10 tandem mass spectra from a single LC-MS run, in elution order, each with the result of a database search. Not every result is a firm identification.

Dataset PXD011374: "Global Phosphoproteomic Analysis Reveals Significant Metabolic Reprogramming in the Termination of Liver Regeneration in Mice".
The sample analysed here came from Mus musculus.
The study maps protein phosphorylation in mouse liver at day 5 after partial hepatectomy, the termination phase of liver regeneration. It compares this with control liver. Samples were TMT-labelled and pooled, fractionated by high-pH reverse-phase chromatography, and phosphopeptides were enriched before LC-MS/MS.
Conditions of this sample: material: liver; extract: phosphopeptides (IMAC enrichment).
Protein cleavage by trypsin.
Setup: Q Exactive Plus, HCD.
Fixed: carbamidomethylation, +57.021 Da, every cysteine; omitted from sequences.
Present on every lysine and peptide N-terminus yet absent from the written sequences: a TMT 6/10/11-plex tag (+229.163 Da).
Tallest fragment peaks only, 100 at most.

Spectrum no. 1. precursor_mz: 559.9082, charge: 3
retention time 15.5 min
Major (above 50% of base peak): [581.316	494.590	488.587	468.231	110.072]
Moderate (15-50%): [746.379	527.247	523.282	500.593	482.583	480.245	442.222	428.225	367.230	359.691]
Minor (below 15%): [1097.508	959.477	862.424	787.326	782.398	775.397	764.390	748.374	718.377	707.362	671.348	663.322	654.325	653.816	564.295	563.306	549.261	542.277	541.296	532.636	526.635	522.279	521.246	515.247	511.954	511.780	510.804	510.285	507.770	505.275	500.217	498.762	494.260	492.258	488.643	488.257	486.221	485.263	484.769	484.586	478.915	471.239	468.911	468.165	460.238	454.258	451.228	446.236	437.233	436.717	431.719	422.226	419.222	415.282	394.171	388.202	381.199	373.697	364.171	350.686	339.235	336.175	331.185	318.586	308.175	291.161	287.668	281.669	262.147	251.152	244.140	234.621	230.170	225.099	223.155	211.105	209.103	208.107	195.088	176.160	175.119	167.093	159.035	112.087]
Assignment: HSS[+79.9663]PSGHLSHS[+79.9663]R
Confidence: 0.95
Interpreted peaks: y1 175.12, b1 367.23, b2 454.26, b7^2+ 500.22, y2-H3PO4 244.14, y3-H3PO4 381.20, y4-H3PO4 468.23, y4-H3PO4^2+ 234.62, y5-H3PO4 581.32, y5-H3PO4^2+ 291.16, y6-H3PO4 718.38, y6-H3PO4^2+ 359.69, y7-H3PO4 775.40, y7-H3PO4^2+ 388.20, y8-H3PO4 862.42, y8-H3PO4^2+ 431.72, y9-H3PO4 959.48, y9-H3PO4^2+ 480.25, b3-H3PO4 523.28, b3-H3PO4^2+ 262.15, b5-H3PO4 707.36, b5-H2O 787.33, b5-H2O^2+ 394.17, b6-H3PO4 764.39, b7-H3PO4^2+ 451.23, b8-H3PO4^2+ 507.77, a1 339.24, precursor-H3PO4^3+ 527.25, internal GH-CO 167.09, internal GH 195.09, internal HL-CO 223.16, internal SH 225.10, internal HL 251.15, internal PSGHL 492.26, imm(H) 110.07, imm(R-NH3) 112.09, cleaved tag 230.17

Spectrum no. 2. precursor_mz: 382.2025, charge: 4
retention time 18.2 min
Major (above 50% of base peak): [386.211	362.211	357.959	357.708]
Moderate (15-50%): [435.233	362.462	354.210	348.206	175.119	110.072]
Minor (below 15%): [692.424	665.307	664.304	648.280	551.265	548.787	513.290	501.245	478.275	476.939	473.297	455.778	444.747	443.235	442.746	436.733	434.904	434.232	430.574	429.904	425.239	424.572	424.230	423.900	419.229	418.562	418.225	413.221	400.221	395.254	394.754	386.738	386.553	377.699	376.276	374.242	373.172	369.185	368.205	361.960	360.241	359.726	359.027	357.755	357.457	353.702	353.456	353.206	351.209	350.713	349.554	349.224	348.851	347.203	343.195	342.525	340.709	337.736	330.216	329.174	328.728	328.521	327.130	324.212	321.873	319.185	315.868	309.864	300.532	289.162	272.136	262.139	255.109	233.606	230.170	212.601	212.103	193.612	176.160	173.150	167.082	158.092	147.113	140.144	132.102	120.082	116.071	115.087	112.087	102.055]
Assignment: S[+79.9663]KDRDPNR
Confidence: 0.99
Interpreted peaks: y1 175.12, y2 289.16, y3 386.21, y3^2+ 193.61, y4 501.25, y5^2+ 329.17, b3^2+ 435.23, b4^2+ 513.29, b4^3+ 342.53, b6^3+ 413.22, y1-NH3 158.09, y2-NH3 272.14, y3-H2O 368.21, y3-NH3 369.19, b2-H3PO4^2+ 328.73, precursor-H3PO4^4+ 357.71, precursor-H2O^4+ 377.70, internal DPN 327.13, imm(R-NH3) 112.09, cleaved tag 230.17, precursor-H3PO4^4+ iso1 357.96

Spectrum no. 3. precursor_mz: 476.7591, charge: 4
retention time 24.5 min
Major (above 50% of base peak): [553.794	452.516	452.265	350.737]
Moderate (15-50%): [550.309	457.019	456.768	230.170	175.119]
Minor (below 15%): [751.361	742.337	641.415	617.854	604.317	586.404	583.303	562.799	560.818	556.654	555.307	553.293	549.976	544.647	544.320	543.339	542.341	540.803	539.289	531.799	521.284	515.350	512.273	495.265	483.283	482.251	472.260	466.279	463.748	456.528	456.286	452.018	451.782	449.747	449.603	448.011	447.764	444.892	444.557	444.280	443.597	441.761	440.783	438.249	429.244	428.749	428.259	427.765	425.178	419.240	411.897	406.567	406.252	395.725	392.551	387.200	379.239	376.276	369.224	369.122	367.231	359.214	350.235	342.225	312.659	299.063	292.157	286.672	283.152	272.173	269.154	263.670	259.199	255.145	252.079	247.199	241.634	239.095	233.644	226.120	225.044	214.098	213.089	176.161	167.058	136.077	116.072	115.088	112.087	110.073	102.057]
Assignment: EGRPQEPT[+79.9663]PAKR
Confidence: 0.95
Interpreted peaks: y1 175.12, y4^2+ 350.74, y9^3+ 444.89, b1 359.21, b3^2+ 286.67, b6^2+ 463.75, b7^2+ 512.27, y2-NH3 515.35, y4-NH3^2+ 342.23, y6-H3PO4^2+ 440.78, y9-H3PO4^2+ 617.85, b3-NH3 555.31, b8-H3PO4^2+ 553.79, precursor-H3PO4^4+ 452.27, precursor-H2O^4+ 472.26, imm(E) 102.06, imm(R-NH3) 112.09, cleaved tag 230.17, precursor-H3PO4^4+ iso1 452.52

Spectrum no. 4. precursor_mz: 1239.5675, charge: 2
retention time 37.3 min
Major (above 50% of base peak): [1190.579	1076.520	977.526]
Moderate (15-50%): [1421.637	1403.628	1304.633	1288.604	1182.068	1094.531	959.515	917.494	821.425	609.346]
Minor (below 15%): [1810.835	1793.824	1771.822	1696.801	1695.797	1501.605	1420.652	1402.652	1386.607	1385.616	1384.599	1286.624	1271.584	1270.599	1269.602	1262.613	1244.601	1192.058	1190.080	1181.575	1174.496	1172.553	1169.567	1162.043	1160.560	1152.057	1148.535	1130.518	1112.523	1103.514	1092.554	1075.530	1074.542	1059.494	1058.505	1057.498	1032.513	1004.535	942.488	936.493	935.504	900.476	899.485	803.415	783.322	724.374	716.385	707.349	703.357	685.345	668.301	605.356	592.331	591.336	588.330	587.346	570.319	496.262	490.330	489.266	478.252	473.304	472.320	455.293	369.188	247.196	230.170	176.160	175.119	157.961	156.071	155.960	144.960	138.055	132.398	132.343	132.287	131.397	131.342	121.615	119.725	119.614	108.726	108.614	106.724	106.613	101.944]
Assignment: S[+79.9663]RDDLYDPDDPRDLPHSR
Confidence: 0.99
Interpreted peaks: y1 175.12, y4 496.26, y5 609.35, y6 724.37, y8 977.53, y9 1092.55, y11 1304.63, y14 1695.80, y15 1810.84, b3 668.30, b4 783.32, b7 1174.50, b10 1501.61, y4-H2O 478.25, y5-H2O 591.34, y6-NH3 707.35, y8-H2O 959.52, y9-H2O 1074.54, y9-NH3 1075.53, y11-H2O 1286.62, b2-H3PO4 455.29, b3-H3PO4 570.32, b4-H3PO4 685.35, b7-H3PO4 1076.52, b9-H3PO4 1288.60, b10-H3PO4 1403.63, b13-H3PO4 1771.82, b17-H3PO4^2+ 1103.51, precursor-H3PO4^2+ 1190.58, internal DPR 369.19, internal PRDLPH 716.39, cleaved tag 230.17, y14 iso1 1696.80

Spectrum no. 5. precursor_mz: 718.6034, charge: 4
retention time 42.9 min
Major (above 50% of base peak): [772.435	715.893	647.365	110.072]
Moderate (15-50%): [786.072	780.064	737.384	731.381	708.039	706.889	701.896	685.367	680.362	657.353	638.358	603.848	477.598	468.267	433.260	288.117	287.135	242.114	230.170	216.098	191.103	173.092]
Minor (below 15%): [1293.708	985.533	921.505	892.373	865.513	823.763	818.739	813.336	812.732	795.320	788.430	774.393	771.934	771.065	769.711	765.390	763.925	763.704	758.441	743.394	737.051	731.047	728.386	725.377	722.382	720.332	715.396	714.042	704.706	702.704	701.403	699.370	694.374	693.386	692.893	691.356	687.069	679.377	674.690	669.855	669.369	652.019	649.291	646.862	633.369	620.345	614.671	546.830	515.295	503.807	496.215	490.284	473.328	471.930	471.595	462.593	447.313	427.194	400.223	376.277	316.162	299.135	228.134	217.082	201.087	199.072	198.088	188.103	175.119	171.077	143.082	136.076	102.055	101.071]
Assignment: YKDNLNSHLPSNQSTS[+79.9663]ELNTA
Confidence: 0.40
Other candidates: YKDNLNSHLPSNQS[+79.9663]TSELNTA (prob. 0.35); YKDNLNSHLPSNQST[+79.9663]SELNTA (prob. 0.20)
Positional isomers that this scan does not fully resolve.
Interpreted peaks (first sequence): y2 191.10, b3 865.51, b3^2+ 433.26, b4^2+ 490.28, b5^2+ 546.83, b6^2+ 603.85, b7 1293.71, b7^2+ 647.37, b8^2+ 715.89, b8^3+ 477.60, b9^2+ 772.44, b9^3+ 515.30, b12^2+ 921.51, b12^3+ 614.67, b13^2+ 985.53, b13^3+ 657.35, b17^3+ 818.74, y2-H2O 173.09, y3-H2O 287.14, y3-NH3 288.12, y4-H2O 400.22, b7-H2O^2+ 638.36, b8-H2O^2+ 706.89, b9-NH3^2+ 763.93, internal QS-CO 188.10, internal QS-H2O 198.09, internal QS 216.10, internal NL 228.13, internal PSN 299.14, internal PSNQ 427.19, imm(Q) 101.07, imm(E) 102.06, imm(H) 110.07, imm(Y) 136.08, cleaved tag 230.17

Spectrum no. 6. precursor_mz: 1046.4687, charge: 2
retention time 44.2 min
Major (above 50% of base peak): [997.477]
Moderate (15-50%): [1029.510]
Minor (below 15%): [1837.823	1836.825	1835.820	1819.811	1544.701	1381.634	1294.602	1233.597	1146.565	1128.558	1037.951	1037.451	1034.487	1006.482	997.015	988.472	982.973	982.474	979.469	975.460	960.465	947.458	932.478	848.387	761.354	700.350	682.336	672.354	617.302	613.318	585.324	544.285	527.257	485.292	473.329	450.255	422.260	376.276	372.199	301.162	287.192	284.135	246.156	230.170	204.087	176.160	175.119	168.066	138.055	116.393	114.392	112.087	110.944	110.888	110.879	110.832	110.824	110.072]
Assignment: GYYSPYSVSGSGSTAGS[+79.9663]R
Confidence: 0.75
Other candidates: GYYSPYSVSGSGS[+79.9663]TAGSR (prob. 0.10); GYYSPYSVSGS[+79.9663]GSTAGSR (prob. 0.10)
Positional isomers that this scan does not fully resolve.
Interpreted peaks (first sequence): y1 175.12, b1 287.19, b2 450.26, b3 613.32, b4 700.35, b6 960.47, b8 1146.57, b9 1233.60, y3-H3PO4 301.16, y4-H3PO4 372.20, y7-H3PO4 617.30, y9-H3PO4 761.35, y10-H3PO4 848.39, y11-H3PO4 947.46, y12-H3PO4 1034.49, y14-H3PO4 1294.60, y15-H3PO4 1381.63, y16-H3PO4 1544.70, b4-H2O 682.34, b8-H2O 1128.56, a2 422.26, a3 585.32, a4 672.35, a6 932.48, precursor-H3PO4^2+ 997.48, precursor-H2O^2+ 1037.45, precursor-NH3^2+ 1037.95, imm(R-NH3) 112.09, cleaved tag 230.17

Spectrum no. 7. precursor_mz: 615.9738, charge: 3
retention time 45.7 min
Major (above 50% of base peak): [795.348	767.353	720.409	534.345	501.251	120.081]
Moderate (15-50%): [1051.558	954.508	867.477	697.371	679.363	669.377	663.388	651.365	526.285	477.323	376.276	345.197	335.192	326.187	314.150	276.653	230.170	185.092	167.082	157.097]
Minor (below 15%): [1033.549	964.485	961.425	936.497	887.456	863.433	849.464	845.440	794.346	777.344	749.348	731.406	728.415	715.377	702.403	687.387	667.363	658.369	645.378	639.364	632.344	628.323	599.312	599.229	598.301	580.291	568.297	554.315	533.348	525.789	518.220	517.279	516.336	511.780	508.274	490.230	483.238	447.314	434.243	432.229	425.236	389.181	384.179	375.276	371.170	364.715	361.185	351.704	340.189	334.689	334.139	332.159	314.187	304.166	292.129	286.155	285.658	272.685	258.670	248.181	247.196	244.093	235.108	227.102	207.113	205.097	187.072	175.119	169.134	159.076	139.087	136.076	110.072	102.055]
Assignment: DSS[+79.9663]PVPSFGEGTK
Confidence: 0.98
Interpreted peaks: y1 376.28, y2 477.32, y3 534.35, y4 663.39, y5 720.41, y6 867.48, y6^2+ 434.24, y7 954.51, y8 1051.56, y8^2+ 526.29, b1 345.20, b2 432.23, b3 599.23, b5 795.35, y3-H2O 516.34, y3-H2O^2+ 258.67, y4-H2O 645.38, y5-H2O 702.40, y5-H2O^2+ 351.70, y6-H2O 849.46, y6-H2O^2+ 425.24, y7-H2O 936.50, y8-H2O 1033.55, y8-H2O^2+ 517.28, b3-H3PO4 501.25, b4-H3PO4 598.30, b5-H3PO4 697.37, b5-H2O 777.34, b7-H2O 961.43, a5 767.35, internal PS-CO 157.10, internal GT 159.08, internal PS-H2O 167.08, internal PS 185.09, internal GE 187.07, internal FG 205.10, internal SF-CO 207.11, internal SF 235.11, internal GEG 244.09, internal SFG 292.13, internal PSF-H2O 314.15, internal PSF 332.16, internal FGE 334.14, internal PSFG 389.18, internal PSFGE 518.22, imm(E) 102.06, imm(F) 120.08, cleaved tag 230.17

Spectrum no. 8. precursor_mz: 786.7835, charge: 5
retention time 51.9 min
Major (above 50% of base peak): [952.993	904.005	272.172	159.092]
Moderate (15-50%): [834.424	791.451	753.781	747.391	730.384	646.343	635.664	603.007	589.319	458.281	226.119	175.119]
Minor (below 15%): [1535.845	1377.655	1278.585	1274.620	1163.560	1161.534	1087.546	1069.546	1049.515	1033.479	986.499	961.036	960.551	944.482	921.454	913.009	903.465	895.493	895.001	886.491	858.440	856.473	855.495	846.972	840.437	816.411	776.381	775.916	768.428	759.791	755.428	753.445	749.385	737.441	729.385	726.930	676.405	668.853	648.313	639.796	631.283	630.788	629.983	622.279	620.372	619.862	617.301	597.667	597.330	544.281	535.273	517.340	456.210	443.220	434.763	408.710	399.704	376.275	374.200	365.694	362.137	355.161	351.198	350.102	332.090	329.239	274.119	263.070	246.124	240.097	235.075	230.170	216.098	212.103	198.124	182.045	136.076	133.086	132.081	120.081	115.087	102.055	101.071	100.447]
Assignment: VEMGTSSQNDVDM[+15.9949]SWIPQETLNQINKAS[+79.9663]PR
Confidence: 0.98
Interpreted peaks: y1 175.12, y2 272.17, y9^2+ 668.85, y11^2+ 775.92, y12^2+ 840.44, y14^2+ 952.99, y14^3+ 635.66, b1 329.24, b2 458.28, b3 589.32, b4 646.34, b5 747.39, b6 834.42, b7 921.45, b8 1049.52, b9 1163.56, b10 1278.59, b11 1377.66, y9-H3PO4^2+ 619.86, y10-H3PO4^2+ 676.41, y11-H3PO4^2+ 726.93, y12-H3PO4^2+ 791.45, y14-H3PO4^2+ 904.01, y14-NH3^2+ 944.48, y15-H3PO4^2+ 960.55, b5-H2O 729.39, b6-H2O 816.41, internal PQ-CO 198.12, internal SQ 216.10, internal PQ 226.12, internal M[+15.9949]S 235.08, internal SW-CO 246.12, internal DM[+15.9949] 263.07, internal SW 274.12, internal DM[+15.9949]S-H2O 332.09, internal DM[+15.9949]S 350.10, internal PQE 355.16, internal VDM[+15.9949] 362.14, internal PQET 456.21, imm(Q) 101.07, imm(E) 102.06, imm(W) 159.09, cleaved tag 230.17

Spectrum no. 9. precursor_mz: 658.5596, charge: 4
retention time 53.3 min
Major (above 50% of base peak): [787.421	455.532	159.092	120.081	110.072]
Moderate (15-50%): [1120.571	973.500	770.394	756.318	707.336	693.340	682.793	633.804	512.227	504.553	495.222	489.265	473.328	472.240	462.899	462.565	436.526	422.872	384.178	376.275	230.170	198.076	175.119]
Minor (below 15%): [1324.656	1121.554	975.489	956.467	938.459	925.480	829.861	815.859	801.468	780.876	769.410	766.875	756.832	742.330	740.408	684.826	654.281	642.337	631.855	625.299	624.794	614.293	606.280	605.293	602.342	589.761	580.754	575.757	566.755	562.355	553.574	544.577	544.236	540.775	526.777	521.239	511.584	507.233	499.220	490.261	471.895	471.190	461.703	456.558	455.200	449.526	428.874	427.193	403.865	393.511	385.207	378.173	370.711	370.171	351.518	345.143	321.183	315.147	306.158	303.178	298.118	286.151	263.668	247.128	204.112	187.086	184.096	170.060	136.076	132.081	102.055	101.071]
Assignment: RAS[+79.9663]DSNTHEGFFWQGLWQR
Confidence: 0.99
Interpreted peaks: y1 175.12, y2 303.18, y4 602.34, y6 787.42, y7 973.50, y8 1120.57, y10 1324.66, b4^2+ 370.17, b8^2+ 589.76, b8^3+ 393.51, b9^2+ 654.28, b9^3+ 436.53, b10^2+ 682.79, b10^3+ 455.53, b11^3+ 504.55, b12^2+ 829.86, b12^3+ 553.57, y2-NH3 286.15, y5-NH3 642.34, y6-NH3 770.39, y7-NH3 956.47, b3-H3PO4^2+ 263.67, b4-H3PO4^2+ 321.18, b6-H2O^2+ 461.70, b7-H3PO4^2+ 472.24, b7-H2O^2+ 512.23, b8-H3PO4^2+ 540.78, b8-H2O^2+ 580.75, b9-H3PO4^2+ 605.29, b10-H3PO4^2+ 633.80, b11-H3PO4^2+ 707.34, b12-H3PO4^2+ 780.88, internal WQ 315.15, imm(Q) 101.07, imm(E) 102.06, imm(H) 110.07, imm(F) 120.08, imm(W) 159.09, cleaved tag 230.17

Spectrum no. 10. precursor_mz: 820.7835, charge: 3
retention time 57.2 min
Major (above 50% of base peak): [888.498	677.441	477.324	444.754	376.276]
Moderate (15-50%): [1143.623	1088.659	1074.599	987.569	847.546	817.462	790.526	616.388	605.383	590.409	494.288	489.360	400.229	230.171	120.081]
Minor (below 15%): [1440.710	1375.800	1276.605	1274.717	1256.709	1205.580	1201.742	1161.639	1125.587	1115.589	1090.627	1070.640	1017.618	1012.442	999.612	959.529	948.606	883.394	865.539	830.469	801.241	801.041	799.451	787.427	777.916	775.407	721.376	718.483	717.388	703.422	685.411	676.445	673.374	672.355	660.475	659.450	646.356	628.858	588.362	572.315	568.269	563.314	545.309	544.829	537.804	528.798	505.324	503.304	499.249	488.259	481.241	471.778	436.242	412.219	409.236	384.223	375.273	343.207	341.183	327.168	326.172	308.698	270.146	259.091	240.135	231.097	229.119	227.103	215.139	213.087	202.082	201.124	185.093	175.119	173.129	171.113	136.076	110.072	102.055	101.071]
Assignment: ATTLSNAVSSLAS[+79.9663]TGLSLTK
Confidence: 0.90
Other candidates: ATTLSNAVSSLAST[+79.9663]GLSLTK (prob. 0.05)
Positional isomers that this scan does not fully resolve.
Interpreted peaks (first sequence): y1 376.28, y2 477.32, y3 590.41, y4 677.44, y5 790.53, y6 847.55, y8 1115.59, b3 503.30, b4 616.39, b5 703.42, b6 817.46, b7 888.50, b8 987.57, b9 1074.60, b10 1161.64, b11 1274.72, y8-H3PO4 1017.62, y9-H3PO4 1088.66, y9-H3PO4^2+ 544.83, y10-H3PO4 1201.74, y12-H3PO4 1375.80, y13-H2O^2+ 777.92, b5-H2O 685.41, b6-H2O 799.45, b10-H2O 1143.62, b11-H2O 1256.71, internal AV 171.11, internal LS-CO 173.13, internal LS 201.12, internal SN 202.08, internal TL 215.14, cleaved tag 230.17